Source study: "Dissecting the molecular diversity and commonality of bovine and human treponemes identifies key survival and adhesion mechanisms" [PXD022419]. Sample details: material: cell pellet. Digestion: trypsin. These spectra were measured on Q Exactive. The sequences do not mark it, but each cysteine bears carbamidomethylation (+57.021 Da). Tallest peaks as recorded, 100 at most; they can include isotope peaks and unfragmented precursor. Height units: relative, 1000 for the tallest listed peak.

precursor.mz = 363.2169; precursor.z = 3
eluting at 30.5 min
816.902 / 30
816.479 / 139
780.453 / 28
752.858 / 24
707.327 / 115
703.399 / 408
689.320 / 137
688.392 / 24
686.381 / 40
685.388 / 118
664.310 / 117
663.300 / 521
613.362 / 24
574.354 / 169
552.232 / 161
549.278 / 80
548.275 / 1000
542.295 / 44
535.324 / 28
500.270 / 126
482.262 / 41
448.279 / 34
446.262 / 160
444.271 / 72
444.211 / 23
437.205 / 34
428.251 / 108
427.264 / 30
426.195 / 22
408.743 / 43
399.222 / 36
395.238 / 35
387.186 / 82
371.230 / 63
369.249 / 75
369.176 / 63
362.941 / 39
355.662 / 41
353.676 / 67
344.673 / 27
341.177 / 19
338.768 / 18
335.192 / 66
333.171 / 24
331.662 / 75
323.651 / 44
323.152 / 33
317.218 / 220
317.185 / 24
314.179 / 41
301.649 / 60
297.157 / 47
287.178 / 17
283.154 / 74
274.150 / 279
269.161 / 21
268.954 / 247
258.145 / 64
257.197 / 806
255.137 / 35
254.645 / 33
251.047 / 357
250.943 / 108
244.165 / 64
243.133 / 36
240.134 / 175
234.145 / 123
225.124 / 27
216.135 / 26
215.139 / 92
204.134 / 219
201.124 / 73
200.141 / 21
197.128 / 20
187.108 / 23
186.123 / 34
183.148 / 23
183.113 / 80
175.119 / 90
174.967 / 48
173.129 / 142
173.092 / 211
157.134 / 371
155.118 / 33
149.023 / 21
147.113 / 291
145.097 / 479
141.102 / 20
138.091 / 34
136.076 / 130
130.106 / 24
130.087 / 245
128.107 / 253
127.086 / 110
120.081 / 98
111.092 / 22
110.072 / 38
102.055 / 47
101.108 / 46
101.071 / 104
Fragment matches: y1 (147.113) | y2 (204.134) | y3 (317.218) | y4 (446.262) | y5 (574.354) | y6 (703.399) | y7 (816.479) | y7++ (408.743) | y8++ (444.271) | b2 (201.124) | y1-NH3 (130.087) | y2-H2O (186.123) | y2-NH3 (187.108) | y4-H2O (428.251) | y6-H2O (685.388) | y6-NH3 (686.381) | b2-H2O (183.113) | a2 (173.129) | a3 (244.165) | int(EKE-H2O) (369.176) | int(IEK) (371.230) | int(EKE) (387.186) | int(IEKE) (500.270) | K immonium (101.108) | E immonium (102.055)
Proposed peptide: VTAIEKELGK (confident)
PTMs: none
Molecular formula: C48H86N12O16
Error: +0.4 ppm
Intensity explained: 28%
Cleavages seen: 8 of 9